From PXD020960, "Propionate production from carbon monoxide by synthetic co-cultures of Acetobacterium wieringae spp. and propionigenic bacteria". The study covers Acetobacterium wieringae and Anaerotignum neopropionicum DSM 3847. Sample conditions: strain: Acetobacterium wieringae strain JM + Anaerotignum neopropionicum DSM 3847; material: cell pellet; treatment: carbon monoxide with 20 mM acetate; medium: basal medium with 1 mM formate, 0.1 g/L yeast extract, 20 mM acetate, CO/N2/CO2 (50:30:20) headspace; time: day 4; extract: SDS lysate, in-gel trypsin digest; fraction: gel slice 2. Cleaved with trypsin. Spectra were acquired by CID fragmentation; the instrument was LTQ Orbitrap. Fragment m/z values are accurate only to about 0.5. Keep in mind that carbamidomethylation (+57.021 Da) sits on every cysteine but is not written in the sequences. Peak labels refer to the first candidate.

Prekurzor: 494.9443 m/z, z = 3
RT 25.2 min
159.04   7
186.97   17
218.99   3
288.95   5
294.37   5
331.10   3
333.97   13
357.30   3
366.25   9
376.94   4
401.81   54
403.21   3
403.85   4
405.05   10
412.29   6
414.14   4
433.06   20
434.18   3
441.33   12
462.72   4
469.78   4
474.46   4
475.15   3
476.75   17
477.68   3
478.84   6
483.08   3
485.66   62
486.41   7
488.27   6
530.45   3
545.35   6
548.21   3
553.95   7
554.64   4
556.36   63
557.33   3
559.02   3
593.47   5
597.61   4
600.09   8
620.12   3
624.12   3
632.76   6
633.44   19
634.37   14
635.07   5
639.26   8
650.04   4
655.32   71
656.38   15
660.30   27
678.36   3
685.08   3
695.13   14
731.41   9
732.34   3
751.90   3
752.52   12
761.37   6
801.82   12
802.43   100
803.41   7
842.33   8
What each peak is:
* 545.35 = y5
* 660.30 = y6 +N[Deamidated]
* 731.41 = y7 +A
* 366.25 = y7^2
* 600.09 = y11^2
* 639.26 = b6
* 752.52 = b7 +I
* 412.29 = b8^2 +A
* 469.78 = b9^2 +N[Deamidated]
* 732.34 = y7 isotope
Proposed sequence: GNLKPEIAN[Deamidated]VEGLK
Probability correct: 65%
Not ruled out: anything else (confidence 35%)